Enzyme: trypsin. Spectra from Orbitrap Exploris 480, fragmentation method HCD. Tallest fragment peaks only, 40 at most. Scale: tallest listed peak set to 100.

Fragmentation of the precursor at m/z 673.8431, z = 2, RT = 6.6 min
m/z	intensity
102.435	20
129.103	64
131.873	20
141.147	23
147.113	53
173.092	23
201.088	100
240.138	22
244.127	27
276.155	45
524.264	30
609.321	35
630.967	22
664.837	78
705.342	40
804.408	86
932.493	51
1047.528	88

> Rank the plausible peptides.
* EAVDKVNESVEK [99%]

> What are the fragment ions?
| m/z | ion |
|---|---|
| 147.113 | y1 |
| 276.155 | y2 |
| 705.342 | y6 |
| 804.408 | y7 |
| 932.493 | y8 |
| 1047.528 | y9 |
| 524.264 | y9(2+) |
| 609.321 | y11(2+) |
| 201.088 | b2 |
| 129.103 | y1-H2O |
| 173.092 | a2 |
| 664.837 | precursor-H2O(2+) |
| 244.127 | int. DK |

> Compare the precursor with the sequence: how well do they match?
m/z calculated: 673.8435. Resulting error: -0.7 ppm.

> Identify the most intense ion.
m/z 201.088 = b2; the first 2 residues (EA), charge 1+.

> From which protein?
YtxH domain-containing protein (CPZ25_000155, A0A4P9C3B5), residues 24 to 35.